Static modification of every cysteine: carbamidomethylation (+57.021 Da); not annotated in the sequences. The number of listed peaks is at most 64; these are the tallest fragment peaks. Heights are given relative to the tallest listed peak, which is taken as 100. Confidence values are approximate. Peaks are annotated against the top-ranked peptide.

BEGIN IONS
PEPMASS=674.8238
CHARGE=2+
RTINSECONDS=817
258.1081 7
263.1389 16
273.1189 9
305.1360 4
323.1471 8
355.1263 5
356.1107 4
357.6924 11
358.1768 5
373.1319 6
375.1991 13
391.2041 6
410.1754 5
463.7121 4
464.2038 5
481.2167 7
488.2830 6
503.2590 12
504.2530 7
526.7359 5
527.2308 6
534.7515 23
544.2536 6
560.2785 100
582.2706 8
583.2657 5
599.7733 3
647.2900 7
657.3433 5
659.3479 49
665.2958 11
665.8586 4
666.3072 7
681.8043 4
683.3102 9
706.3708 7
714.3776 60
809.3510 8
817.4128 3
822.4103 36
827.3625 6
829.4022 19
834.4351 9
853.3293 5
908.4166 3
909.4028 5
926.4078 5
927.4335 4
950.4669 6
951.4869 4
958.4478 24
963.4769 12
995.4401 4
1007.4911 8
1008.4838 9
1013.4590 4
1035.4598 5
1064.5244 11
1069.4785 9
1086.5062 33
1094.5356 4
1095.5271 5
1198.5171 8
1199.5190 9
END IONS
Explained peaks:
375.1991	y3
488.2830	y4
714.3776	y6
357.6924	y6++
829.4022	y7
958.4478	y8
1086.5062	y9
263.1389	b2
1069.4785	y9-NH3
534.7515	y9-H2O++
666.3072	precursor-NH3++
Putative IDs:
1. YVQEDPELAER	0.99
Mods: none | Theoretical neutral mass: 1347.6307 Da | Precursor mass error: +1.8 ppm | Backbone bonds with an ion: 6 of 10 | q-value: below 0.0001 | Protein: Zinc chelation protein SecC (BHS09_27775, A0AAE6G3W0) | Position in protein: 242-252 | Taxon: Myxococcus xanthus | Precursor neutral mass: 1347.633 Da | Residues the ladder does not order: Y1-V2, P6-E7, A9-R11

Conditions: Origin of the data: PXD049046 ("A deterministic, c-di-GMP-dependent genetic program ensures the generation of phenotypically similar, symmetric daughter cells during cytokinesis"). This one is from Myxococcus xanthus. Experimental condition: material: cells; treatment: biotin 100 µM and cephalexin 35 µg/ml; time: 4 h; medium: 1% CTT liquid medium; extract: streptavidin enrichment of biotinylated proteins, on-bead tryptic digest. Peptides were produced with trypsin as the protease. Fragmentation was carried out by HCD, with Orbitrap Exploris 480 as the instrument.